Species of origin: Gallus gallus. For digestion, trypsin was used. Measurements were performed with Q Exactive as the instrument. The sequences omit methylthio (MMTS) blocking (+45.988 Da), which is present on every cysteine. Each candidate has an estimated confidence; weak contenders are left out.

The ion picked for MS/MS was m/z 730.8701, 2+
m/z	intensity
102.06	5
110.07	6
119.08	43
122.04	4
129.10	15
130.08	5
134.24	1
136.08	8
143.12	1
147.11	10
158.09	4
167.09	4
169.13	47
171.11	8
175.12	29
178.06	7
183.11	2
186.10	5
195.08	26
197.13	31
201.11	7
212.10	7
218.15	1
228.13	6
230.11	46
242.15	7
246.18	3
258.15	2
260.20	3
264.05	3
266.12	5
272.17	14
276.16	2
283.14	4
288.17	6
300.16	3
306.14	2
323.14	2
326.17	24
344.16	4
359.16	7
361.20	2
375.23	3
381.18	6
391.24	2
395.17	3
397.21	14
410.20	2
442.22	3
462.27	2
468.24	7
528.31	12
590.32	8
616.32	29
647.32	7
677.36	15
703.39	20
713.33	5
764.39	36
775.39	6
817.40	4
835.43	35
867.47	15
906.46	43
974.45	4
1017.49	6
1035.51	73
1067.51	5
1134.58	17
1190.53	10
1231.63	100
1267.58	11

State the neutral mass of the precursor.
1459.726 Da, from (m/z − 1.00728) × 2.

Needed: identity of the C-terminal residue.
Arginine (R)

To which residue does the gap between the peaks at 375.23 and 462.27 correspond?
The spacing of 87.04 matches serine (S), whose residue mass is 87.03.

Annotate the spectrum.
y_13 (1231.63), y_11 (1035.51), int. PV-CO (169.13), b_2 (230.11), y_10 (906.46), y_8 (764.39), y_9 (835.43), int. PV (197.13), y_13^2 (616.32), y_1 (175.12), int. PVE (326.17), y_12 (1134.58), y_7 (677.36), int. PVEA (397.21), y_6 (590.32), b_2-H2O (212.10), int. EAAS (359.16), int. PVEAA (468.24), y_11-H2O (1017.49), immonium E (102.06), y_1-NH3 (158.09), int. VEA (300.16), y_3 (375.23), y_4 (462.27)

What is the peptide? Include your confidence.
TQPVEAASSGASSLR
Confidence: high, 99%

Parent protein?
Hematopoietic lineage cell-specific protein (HCLS1, A0A8V0XXK6), residues 268 to 282 (not unique: other genes encoding it, 1).

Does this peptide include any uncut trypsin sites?
No site was missed.